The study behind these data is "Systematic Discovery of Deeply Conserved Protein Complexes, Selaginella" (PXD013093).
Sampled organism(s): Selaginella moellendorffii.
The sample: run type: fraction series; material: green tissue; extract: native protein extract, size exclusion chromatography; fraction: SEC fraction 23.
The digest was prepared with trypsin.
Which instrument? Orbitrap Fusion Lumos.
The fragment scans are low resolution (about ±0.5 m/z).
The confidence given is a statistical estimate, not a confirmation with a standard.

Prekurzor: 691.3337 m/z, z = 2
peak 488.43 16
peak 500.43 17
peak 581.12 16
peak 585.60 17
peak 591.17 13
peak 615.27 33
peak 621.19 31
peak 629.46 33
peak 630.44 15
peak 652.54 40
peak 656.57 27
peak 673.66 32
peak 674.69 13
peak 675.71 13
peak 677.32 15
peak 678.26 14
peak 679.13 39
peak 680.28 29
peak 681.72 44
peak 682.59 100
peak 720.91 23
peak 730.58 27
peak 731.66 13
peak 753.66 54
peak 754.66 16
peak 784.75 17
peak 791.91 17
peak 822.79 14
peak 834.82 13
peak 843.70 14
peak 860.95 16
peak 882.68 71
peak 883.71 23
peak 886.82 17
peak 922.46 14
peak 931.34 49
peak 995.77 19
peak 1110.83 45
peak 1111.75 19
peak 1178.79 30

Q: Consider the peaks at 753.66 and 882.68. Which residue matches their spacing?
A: They sit 129.02 apart, and that matches glutamate (E) (residue mass 129.04).

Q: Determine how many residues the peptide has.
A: The peptide is 13 residues long.

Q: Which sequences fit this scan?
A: DGVDLETPFGFGK
Confidence in the match: near certain

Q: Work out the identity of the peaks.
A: y6 at 652.54, y7 at 753.66, y8 at 882.68, y9 at 995.77, y10 at 1110.83, b5 at 500.43, b6 at 629.46, b7 at 730.58, b11 at 1178.79, prec-H2O^2+ at 682.59, b6 iso1 at 630.44, b7 iso1 at 731.66, y7 iso1 at 754.66, y8 iso1 at 883.71, y10 iso1 at 1111.75

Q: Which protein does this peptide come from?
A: ATPase domain-containing protein (SELMODRAFT_440391, D8RBG5), residues 133 to 145; the same sequence is also encoded elsewhere (other genes: 1).

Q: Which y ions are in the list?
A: y6, y7, y8, y9 and y10.

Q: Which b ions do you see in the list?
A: b5, b6, b7 and b11.

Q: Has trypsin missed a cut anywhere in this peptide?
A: No site was missed.